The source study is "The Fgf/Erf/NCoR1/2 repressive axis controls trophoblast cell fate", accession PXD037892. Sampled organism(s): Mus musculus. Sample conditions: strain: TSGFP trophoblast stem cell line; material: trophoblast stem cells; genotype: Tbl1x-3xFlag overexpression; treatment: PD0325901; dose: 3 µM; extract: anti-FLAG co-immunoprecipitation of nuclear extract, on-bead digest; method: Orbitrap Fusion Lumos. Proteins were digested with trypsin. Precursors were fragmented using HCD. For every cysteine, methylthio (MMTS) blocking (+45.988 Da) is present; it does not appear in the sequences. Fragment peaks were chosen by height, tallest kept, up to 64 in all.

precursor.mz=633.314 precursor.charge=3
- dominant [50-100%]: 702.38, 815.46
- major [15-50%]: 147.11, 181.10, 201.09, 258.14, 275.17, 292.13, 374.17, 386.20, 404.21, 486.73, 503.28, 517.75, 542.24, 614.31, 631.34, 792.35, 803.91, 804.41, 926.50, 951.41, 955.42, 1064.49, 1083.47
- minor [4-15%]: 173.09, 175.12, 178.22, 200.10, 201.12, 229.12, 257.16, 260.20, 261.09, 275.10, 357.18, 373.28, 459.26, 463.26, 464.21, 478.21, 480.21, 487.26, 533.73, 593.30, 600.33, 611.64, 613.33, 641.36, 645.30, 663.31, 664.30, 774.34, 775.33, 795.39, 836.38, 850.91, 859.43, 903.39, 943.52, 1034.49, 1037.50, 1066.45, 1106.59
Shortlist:
#1 YQNKEEYQLAQVEQK (99%)
PTMs: none
Molecular formula: C83H128N22O29
Theoretical neutral mass: 1896.9218 Da
Organism: Mus musculus
Neutral mass: 1896.920 Da
Stretches of unproven order: Y1-Q2, N3-E5
Assignments:
147.11,y1
275.17,y2
404.21,y3
503.28,y4
631.34,y5
702.38,y6
815.46,y7
943.52,y8
1106.59,y9
803.91,y13^2
292.13,b2
663.31,b5
792.35,b6
955.42,b7
478.21,b7^2
1083.47,b8
542.24,b8^2
257.16,y2-H2O
258.14,y2-NH3
386.20,y3-H2O
613.33,y5-H2O
614.31,y5-NH3
926.50,y8-NH3
463.26,y8-H2O^2
795.39,y13-NH3^2
859.43,y14-NH3^2
275.10,b2-NH3
645.30,b5-H2O
774.34,b6-H2O
775.33,b6-NH3
1066.45,b8-NH3
533.73,b8-NH3^2
200.10,int(AQ)
201.12,int(VE-CO)
229.12,int(VE)
357.18,int(QVE)
804.41,y13^2 iso1